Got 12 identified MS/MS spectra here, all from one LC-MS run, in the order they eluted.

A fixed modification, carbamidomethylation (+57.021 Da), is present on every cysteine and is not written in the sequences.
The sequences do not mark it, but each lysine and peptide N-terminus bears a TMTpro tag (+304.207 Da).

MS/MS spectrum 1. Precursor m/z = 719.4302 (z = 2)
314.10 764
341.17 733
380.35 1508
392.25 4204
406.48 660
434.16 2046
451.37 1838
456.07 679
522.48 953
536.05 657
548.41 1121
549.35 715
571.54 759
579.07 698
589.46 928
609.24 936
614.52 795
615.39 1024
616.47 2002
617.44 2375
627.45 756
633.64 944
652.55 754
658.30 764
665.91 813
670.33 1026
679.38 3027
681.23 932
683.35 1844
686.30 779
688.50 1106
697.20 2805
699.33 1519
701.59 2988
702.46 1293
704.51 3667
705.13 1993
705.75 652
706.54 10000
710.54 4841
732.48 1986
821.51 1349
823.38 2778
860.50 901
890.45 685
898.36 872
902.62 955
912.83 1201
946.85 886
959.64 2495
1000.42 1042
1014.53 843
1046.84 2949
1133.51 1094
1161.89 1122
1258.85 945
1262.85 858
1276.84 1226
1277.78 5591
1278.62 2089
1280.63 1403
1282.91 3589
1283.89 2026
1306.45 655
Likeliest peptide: SSGPVPSAK - 0.99
Molecular formula: C51[13C]14H110N12[15N]4O19
Cleavages seen: 5 of 8
Precursor neutral mass: 1436.846 Da
Order not shown by the fragments: P4-V5, P6-S7, A8-K9
Fragment matches:
522.48,y2 +AK
706.54,y4 +PS
902.62,y6 +PV
959.64,y7 +G
392.25,b1 +S
732.48,b5
688.50,y4-H2O
615.39,b4-H2O
704.51,a5
451.37,y1 or a2
710.54,parent-H2O²⁺

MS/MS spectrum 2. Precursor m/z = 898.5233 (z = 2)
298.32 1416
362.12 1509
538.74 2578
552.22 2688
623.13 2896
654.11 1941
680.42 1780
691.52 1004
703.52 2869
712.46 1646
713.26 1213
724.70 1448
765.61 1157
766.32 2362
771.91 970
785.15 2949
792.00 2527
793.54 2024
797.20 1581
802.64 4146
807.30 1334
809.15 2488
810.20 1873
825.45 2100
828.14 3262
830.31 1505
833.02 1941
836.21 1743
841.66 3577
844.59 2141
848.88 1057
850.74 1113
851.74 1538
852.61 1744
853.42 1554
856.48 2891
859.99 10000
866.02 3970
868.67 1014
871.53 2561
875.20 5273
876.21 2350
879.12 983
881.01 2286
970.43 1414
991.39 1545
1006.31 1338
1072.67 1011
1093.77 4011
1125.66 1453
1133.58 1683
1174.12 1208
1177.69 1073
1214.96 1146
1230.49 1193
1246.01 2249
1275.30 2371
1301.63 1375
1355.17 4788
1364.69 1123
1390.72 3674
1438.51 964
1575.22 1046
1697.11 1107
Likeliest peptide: TPVTPSQGTATK - 0.90
Molecular formula: C66[13C]14H136N16[15N]4O25
Cleavages seen: 5 of 11
Precursor neutral mass: 1795.032 Da
Order not shown by the fragments: P2-T4, P5-G8, T11-K12
Fragment matches:
552.22,y2 +TK
623.13,y3 +A
1093.77,y8
1390.72,y11 +PVT
703.52,b4
1072.67,b8

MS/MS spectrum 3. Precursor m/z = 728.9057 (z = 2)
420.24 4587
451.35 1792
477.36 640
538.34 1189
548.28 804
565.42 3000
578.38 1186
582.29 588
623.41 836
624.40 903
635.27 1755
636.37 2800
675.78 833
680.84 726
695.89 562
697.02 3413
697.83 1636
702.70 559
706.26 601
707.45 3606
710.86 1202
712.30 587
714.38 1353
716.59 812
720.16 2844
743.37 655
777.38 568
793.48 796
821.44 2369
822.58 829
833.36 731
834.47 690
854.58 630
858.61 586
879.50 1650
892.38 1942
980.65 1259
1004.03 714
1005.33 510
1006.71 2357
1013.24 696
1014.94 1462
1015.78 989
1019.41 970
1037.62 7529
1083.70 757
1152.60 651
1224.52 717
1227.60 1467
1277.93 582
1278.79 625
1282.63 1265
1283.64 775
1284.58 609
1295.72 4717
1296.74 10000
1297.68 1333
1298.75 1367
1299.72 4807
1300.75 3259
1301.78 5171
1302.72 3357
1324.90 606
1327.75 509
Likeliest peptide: DGTGWANK - 0.99
Molecular formula: C52[13C]14H103N13[15N]4O19
Cleavages seen: 7 of 7
Precursor neutral mass: 1455.797 Da
Order not shown by the fragments: none
Fragment matches:
451.35,y1 +K
565.42,y2 +N
636.37,y3 +A
879.50,y5 +GW
980.65,y6 +T
1037.62,y7 +G
420.24,b1 +D
477.36,b2 +G
578.38,b3 +T
635.27,b4 +G
821.44,b5 +W
892.38,b6 +A
548.28,y2-NH3
793.48,a5
720.16,parent-H2O²⁺

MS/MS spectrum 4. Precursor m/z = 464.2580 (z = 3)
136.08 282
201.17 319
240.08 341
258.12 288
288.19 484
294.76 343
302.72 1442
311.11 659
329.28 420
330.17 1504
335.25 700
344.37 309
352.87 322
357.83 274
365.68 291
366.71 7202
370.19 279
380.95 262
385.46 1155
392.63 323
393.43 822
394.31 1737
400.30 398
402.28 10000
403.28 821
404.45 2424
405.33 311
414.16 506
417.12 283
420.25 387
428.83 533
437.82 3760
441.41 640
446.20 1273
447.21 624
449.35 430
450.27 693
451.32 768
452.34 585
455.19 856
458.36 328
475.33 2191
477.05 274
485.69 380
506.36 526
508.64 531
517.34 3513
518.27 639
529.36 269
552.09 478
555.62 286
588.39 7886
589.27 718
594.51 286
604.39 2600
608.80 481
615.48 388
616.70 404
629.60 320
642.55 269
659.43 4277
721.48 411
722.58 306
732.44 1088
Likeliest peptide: VAEQAANDLR - 0.99
Molecular formula: C52[13C]7H100N16[15N]2O20
Cleavages seen: 8 of 9
Precursor neutral mass: 1389.752 Da
Order not shown by the fragments: L9-R10
Fragment matches:
288.19,y2 +LR
403.28,y3 +D
517.34,y4 +N
588.39,y5 +A
294.76,y5²⁺
659.43,y6 +A
330.17,y6²⁺
394.31,y7²⁺ +Q
404.45,b1 +V
475.33,b2 +A
604.39,b3 +E
302.72,b3²⁺
732.44,b4 +Q
402.28,b5²⁺ +A
437.82,b6²⁺ +A
385.46,y7-H2O²⁺
393.43,b5-H2O²⁺
405.33,b1+i
518.27,y4+i
589.27,y5+i

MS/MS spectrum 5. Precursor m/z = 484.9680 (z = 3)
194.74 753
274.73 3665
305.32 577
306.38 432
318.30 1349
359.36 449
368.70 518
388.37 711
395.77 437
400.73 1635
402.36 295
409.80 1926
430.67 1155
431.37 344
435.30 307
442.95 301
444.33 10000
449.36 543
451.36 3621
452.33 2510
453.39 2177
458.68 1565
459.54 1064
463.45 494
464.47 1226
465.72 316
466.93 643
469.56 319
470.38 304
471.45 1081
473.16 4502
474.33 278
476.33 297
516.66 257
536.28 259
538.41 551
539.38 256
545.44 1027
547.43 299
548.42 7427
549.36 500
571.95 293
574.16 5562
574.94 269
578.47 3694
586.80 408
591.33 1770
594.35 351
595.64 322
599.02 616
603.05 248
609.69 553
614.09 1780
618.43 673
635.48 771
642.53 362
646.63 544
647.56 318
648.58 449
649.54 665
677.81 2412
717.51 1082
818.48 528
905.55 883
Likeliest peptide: ELAVTSPK - 0.98
Molecular formula: C53[13C]14H115N11[15N]4O19
Cleavages seen: 5 of 7
Precursor neutral mass: 1451.882 Da
Order not shown by the fragments: E1-L2, A3-V4
Fragment matches:
451.36,y1 +K
548.42,y2 +P
274.73,y2²⁺
635.48,y3 +S
318.30,y3²⁺
547.43,b2 +EL
717.51,b4 +AV
359.36,b4²⁺
818.48,b5 +T
905.55,b6 +S
400.73,b5-H2O²⁺
444.33,b6-H2O²⁺
549.36,y2+i

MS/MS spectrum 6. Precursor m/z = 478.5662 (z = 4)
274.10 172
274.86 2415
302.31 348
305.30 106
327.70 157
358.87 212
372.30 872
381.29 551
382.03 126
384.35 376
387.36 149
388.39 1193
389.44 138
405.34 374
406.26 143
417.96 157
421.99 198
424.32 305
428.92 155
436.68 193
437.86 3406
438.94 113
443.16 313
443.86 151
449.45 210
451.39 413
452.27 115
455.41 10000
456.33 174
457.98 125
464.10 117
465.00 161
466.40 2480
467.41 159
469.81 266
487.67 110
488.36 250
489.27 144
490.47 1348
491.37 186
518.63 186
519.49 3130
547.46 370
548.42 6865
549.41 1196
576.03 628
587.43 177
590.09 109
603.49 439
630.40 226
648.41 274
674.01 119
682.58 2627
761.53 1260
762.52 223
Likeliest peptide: ELTLLGKPK - 0.99
Molecular formula: C70[13C]21H158N14[15N]6O22
Cleavages seen: 7 of 8
Precursor neutral mass: 1910.236 Da
Order not shown by the fragments: E1-L2
Fragment matches:
451.39,y1 +K
548.42,y2 +P
274.86,y2²⁺
576.03,y5²⁺ +LGK
547.46,b2 +EL
648.41,b3 +T
761.53,b4 +L
381.29,b4²⁺
437.86,b5²⁺ +L
466.40,b6²⁺ +G
682.58,b7²⁺ +K
630.40,b3-H2O
372.30,b4-H2O²⁺
519.49,y4²⁺ or a2
452.27,y1+i
549.41,y2+i
762.52,b4+i

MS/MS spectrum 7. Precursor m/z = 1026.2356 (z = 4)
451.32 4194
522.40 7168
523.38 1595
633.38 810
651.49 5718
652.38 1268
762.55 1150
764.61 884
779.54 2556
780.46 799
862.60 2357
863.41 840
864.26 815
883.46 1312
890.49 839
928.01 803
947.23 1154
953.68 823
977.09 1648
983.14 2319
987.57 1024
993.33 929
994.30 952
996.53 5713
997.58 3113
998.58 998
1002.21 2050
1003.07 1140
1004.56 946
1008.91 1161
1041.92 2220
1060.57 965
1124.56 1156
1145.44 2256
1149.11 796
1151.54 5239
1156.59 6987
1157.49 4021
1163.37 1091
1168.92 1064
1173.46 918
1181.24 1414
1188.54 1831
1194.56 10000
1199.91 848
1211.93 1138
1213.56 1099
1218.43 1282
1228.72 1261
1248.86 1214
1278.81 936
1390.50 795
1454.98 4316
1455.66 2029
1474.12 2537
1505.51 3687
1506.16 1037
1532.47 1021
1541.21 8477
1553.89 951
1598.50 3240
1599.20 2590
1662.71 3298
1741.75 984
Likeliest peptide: NGEDYICPNCTILQVQDETHSETADQQEAK - 0.99
Molecular formula: C158[13C]14H271N43[15N]4O64S2
Cleavages seen: 17 of 29
Precursor neutral mass: 4100.913 Da
Order not shown by the fragments: N1-Y5, P8-I12, E18-S21, A24-D25
Fragment matches:
451.32,y1 +K
522.40,y2 +A
651.49,y3 +E
779.54,y4 +Q
1194.56,y8
947.23,y14²⁺
1060.57,y16²⁺ +VQ
1124.56,y17²⁺ +Q
1181.24,y18²⁺ +L
1474.12,y23²⁺
1553.89,y24²⁺ +C
883.46,b5
996.53,b6 +I
1156.59,b7 +C
1741.75,b12
928.01,b13²⁺ +L
1041.92,b15²⁺ +QV
1163.37,b17²⁺ +QD
1390.50,b21²⁺
1454.98,b22²⁺ +E
1505.51,b23²⁺ +T
1598.50,b25²⁺ +AD
1662.71,b26²⁺ +Q
633.38,y3-H2O
762.55,y4-NH3
890.49,y5-NH3
1004.56,y6-H2O
1002.21,y15-H2O²⁺
1228.72,y19-H2O²⁺ or y29³⁺
523.38,y2+i
652.38,y3+i
780.46,y4+i
997.58,b6+i
1157.49,b7+i

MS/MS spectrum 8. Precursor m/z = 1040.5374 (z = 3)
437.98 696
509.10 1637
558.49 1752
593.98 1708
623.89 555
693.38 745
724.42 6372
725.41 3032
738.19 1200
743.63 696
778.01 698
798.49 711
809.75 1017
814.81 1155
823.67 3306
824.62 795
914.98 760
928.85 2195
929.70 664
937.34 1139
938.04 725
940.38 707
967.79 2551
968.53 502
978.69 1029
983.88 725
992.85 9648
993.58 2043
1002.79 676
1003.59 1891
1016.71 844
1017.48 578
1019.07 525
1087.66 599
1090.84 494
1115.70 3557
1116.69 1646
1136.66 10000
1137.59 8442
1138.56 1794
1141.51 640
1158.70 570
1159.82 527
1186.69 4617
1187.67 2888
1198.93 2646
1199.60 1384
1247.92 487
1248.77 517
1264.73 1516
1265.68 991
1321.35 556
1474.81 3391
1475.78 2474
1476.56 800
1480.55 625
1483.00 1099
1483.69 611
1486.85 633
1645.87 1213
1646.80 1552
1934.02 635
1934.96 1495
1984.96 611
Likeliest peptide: RANNNAAVAPTTCPLQPVTDPFAFSR - 0.99
Molecular formula: C130[13C]7H216N38[15N]2O41S
Cleavages seen: 10 of 25
Precursor neutral mass: 3118.590 Da
Order not shown by the fragments: R1-N5, P10-C13, P14-L15, P17-V18, P21-R26
Fragment matches:
724.42,y6
940.38,y8 +TD
1136.66,y10 +PV
1264.73,y11 +Q
1474.81,y13 +PL
738.19,y13²⁺
1934.02,y17
967.79,y17²⁺
437.98,b5²⁺
1016.71,b7 +AA
509.10,b7²⁺
1115.70,b8 +V
558.49,b8²⁺
1186.69,b9 +A
593.98,b9²⁺
1645.87,b13
823.67,b13²⁺
928.85,b15²⁺ +PL
992.85,b16²⁺ +Q
1090.84,b18²⁺ +PV
1141.51,b19²⁺ +T
1198.93,b20²⁺ +D
1087.66,a8
1158.70,a9
814.81,b13-H2O²⁺ or b13-NH3²⁺
725.41,y6+i
1116.69,b8+i
1137.59,y10+i
1187.67,b9+i
1265.68,y11+i
1475.78,y13+i

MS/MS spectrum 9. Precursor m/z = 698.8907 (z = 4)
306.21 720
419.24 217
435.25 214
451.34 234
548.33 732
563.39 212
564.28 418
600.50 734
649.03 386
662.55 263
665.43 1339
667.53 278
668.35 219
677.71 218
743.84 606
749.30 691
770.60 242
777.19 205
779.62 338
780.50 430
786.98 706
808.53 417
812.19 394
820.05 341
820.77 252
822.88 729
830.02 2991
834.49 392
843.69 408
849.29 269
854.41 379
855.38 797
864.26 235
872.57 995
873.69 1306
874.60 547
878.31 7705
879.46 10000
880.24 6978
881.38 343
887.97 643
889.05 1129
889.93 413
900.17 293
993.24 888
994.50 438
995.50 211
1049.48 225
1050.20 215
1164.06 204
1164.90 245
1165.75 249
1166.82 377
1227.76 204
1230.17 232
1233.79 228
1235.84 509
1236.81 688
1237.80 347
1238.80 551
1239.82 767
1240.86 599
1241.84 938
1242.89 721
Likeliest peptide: NEFLGELQKKEEEMR - 0.99
Molecular formula: C104[13C]21H205N25[15N]6O37S
Cleavages seen: 10 of 14
Precursor neutral mass: 2791.534 Da
Order not shown by the fragments: F3-L4, G5-E6, K9-E11
Fragment matches:
306.21,y2 +MR
435.25,y3 +E
564.28,y4 +E
779.62,y7²⁺ +KKE
843.69,y8²⁺ +Q
900.17,y9²⁺ +L
993.24,y11²⁺ +GE
419.24,b1 +N
548.33,b2 +E
808.53,b4 +FL
994.50,b6 +GE
830.02,b13³⁺
873.69,b14³⁺ +M
995.50,b6+i

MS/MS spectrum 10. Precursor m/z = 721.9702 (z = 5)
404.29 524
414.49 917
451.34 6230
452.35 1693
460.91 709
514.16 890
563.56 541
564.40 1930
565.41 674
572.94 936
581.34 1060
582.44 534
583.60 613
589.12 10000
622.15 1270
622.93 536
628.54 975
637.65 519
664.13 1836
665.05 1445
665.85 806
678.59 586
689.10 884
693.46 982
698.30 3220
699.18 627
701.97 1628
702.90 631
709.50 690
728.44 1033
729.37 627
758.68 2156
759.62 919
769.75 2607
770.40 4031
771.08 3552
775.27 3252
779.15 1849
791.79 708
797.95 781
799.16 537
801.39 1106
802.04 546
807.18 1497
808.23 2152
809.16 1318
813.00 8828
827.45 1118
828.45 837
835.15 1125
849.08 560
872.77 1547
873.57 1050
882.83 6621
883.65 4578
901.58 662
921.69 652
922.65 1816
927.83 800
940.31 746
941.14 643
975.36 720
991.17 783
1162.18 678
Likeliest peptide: EFFVDDSEEIVEVPQPDPNQPKPEGR - 0.90
Molecular formula: C148[13C]14H247N35[15N]4O53
Cleavages seen: 7 of 25
Precursor neutral mass: 3604.815 Da
Order not shown by the fragments: E1-F2, D5-S7, E8-V13, P14-Q15, P16-D17, P18-R26
Fragment matches:
664.13,y9²⁺
770.40,y11²⁺ +PD
882.83,y13²⁺ +PQ
589.12,y13³⁺
581.34,b2 +EF
728.44,b3 +F
827.45,b4 +V
572.94,b7²⁺ +DDS
582.44,b2+i
729.37,b3+i

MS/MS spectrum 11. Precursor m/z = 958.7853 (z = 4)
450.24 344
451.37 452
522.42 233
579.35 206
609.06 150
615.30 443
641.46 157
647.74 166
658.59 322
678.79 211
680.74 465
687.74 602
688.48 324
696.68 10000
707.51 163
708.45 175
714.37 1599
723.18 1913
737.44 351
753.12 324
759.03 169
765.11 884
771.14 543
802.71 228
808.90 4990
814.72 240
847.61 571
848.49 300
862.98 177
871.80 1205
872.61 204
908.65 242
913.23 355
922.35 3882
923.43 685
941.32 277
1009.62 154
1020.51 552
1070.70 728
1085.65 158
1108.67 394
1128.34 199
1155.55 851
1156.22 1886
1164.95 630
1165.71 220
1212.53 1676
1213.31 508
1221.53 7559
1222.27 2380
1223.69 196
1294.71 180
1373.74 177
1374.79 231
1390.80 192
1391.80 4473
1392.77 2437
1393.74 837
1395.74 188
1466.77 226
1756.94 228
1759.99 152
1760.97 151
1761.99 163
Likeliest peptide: RLGLESEILEPSITPVTSTIPPTSTSNQQK - 0.99
Molecular formula: C155[13C]14H285N39[15N]4O56
Cleavages seen: 11 of 29
Precursor neutral mass: 3831.112 Da
Order not shown by the fragments: R1-L9, P11-I13, P15-T17, S18-T19, P22-T25, S26-Q28
Fragment matches:
451.37,y1 +K
579.35,y2 +Q
908.65,y5 +SNQ
1294.71,y9
1391.80,y10 +P
696.68,y10²⁺
753.12,y11²⁺ +I
658.59,b9²⁺
723.18,b10²⁺ +E
871.80,b13²⁺ +PSI
922.35,b14²⁺ +T
1070.70,b17²⁺ +PVT
1164.95,b19²⁺ +ST
1221.53,b20²⁺ +I
1374.79,y10-NH3
1155.55,b19-H2O²⁺
1212.53,b20-H2O²⁺
1392.77,y10+i

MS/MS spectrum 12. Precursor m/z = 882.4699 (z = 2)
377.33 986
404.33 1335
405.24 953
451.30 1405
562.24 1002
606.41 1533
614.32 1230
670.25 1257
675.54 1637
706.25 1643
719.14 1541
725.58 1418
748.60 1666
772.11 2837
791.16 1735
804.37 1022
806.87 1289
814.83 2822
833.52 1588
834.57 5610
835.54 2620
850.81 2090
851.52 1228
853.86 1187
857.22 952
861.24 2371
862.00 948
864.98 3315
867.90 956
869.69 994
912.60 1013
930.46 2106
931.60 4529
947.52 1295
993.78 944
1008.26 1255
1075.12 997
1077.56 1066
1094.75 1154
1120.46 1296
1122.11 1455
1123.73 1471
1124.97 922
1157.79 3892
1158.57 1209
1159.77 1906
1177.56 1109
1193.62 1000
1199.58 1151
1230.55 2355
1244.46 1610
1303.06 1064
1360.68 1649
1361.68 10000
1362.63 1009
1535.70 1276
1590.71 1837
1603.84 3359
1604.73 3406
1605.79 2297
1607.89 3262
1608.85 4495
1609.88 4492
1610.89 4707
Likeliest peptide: VMALDIFSSYTGR - 0.90
Molecular formula: C73[13C]7H127N17[15N]2O23S
Cleavages seen: 5 of 12
Precursor neutral mass: 1762.925 Da
Order not shown by the fragments: M2-A3, L4-D5, S8-R13
Fragment matches:
670.25,y6
930.46,y8 +IF
1360.68,y12
404.33,b1 +V
606.41,b3 +MA
834.57,b5 +LD
947.52,b6 +I
1094.75,b7 +F
835.54,b5+i

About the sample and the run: Organism: Homo sapiens. Conditions of this sample: strain: HEK293T; material: cell lysate, soluble fraction after heating; treatment: thermal gradient 42-62 °C (PISA); fraction: 3. Protein cleavage by trypsin. Instrument: Orbitrap Eclipse, CID. Fragment masses are of low resolution, good to about 0.5 m/z.